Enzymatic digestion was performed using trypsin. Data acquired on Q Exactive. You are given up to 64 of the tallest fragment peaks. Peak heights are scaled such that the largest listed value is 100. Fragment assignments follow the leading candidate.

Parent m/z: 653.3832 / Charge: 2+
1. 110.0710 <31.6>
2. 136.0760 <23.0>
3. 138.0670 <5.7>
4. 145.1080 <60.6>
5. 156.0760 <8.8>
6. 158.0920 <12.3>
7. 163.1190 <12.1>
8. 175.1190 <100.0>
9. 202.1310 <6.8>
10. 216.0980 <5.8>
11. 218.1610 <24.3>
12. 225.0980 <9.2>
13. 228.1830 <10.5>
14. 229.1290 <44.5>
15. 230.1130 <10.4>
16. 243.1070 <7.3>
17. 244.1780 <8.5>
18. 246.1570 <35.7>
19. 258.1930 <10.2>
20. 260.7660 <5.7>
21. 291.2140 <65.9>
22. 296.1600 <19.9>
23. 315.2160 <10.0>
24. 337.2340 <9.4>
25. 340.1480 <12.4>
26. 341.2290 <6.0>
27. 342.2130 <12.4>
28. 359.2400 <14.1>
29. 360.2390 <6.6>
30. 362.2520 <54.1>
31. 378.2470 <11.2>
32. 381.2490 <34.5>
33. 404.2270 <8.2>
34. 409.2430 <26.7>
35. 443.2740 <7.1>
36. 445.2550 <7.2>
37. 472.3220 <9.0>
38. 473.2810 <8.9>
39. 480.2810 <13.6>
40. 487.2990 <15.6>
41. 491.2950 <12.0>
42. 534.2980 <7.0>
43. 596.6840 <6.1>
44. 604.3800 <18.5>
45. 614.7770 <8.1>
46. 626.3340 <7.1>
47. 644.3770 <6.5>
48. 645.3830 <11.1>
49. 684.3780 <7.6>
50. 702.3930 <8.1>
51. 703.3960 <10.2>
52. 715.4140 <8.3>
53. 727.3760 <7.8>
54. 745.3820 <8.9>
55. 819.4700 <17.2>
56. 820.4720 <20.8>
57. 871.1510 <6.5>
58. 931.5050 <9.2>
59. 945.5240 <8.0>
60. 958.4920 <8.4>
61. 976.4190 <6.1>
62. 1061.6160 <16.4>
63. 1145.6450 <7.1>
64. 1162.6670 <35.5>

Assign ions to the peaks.
291.2140 is y1 +K[iTRAQ4plex], 362.2520 is y2 +A, 491.2950 is y3 +E, 604.3800 is y4 +L, 819.4700 is y6 +SQ, 246.1570 is b1 +[iTRAQ4plex]-T, 359.2400 is b2 +L, 487.2990 is b3 +Q, 702.3930 is b5 +SQ, 473.2810 is y3-H2O, 715.4140 is y5-NH3, 341.2290 is b2-H2O, 684.3780 is b5-H2O, 218.1610 is a1, 644.3770 is p-H2O++, 145.1080 is cleaved tag

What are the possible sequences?
[iTRAQ4plex]-TLQSQLEAK[iTRAQ4plex]
How sure: secure, 99%

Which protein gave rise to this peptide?
Golgb1 protein (Golgb1, B2RWW2), residues 836 to 844.

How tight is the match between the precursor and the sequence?
Using the theoretical m/z of 653.3845, one obtains an error of -1.9 ppm.